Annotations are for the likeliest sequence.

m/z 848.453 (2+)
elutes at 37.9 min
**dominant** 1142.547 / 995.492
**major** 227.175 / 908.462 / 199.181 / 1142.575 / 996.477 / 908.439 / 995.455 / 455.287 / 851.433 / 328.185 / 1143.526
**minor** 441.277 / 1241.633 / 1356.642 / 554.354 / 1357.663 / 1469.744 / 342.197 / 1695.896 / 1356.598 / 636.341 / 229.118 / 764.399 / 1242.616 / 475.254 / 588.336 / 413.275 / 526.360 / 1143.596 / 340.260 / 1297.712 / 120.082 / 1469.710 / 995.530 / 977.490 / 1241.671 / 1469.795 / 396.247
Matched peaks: 120.082: immonium F | 199.181: a2 | 227.175: b2 | 229.118: internal LD | 328.185: internal LDV | 340.260: b3 | 455.287: b4 | 475.254: internal LDVF | 526.360: a5 | 554.354: b5 | 636.341: y5 | 764.399: y6 | 851.433: y7 | 908.462: y8 | 977.490: y9-H2O | 995.492: y9 | 1142.547: y10 | 1143.596: b11-H2O | 1241.633: y11 | 1356.642: y12 | 1469.744: y13 | 1695.896: parent
Ranked matches:
#1 LLLDVFSGSQTNFVR | 0.99
PTMs: none | Molecular formula: C77H122N20O23 | Cleavages seen: 9 of 14 | Order taken from the database: T11-R15

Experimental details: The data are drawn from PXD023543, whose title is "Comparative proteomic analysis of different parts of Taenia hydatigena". The analysed material came from Taenia hydatigena. The protein sample was treated with trypsin for digestion. Acquisition was done on TripleTOF 5600.